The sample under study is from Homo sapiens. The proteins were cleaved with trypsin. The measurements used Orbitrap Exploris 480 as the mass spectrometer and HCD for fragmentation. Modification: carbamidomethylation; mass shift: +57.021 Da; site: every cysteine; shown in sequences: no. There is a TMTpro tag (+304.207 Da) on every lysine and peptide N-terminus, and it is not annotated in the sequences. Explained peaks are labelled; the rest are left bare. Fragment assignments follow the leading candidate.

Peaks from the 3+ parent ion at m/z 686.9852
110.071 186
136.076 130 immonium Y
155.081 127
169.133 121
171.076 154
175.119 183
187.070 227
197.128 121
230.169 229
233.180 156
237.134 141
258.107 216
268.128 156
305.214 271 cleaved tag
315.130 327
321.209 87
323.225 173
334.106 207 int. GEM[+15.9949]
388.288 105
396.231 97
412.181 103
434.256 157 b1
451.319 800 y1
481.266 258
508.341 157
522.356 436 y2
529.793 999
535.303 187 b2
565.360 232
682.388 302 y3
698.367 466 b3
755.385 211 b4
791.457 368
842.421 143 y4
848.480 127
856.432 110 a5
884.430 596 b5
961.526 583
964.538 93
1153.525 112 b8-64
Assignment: ETYGEM[+15.9949]ADCCAK (0.99)
Monoisotopic mass: 2057.9353 Da; Precursor mass error: -0.8 ppm; Matched intensity: 42%; Backbone bonds with an ion: 9 of 11; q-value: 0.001; Taxon: Homo sapiens; Residues whose order the peaks leave open: M6-D8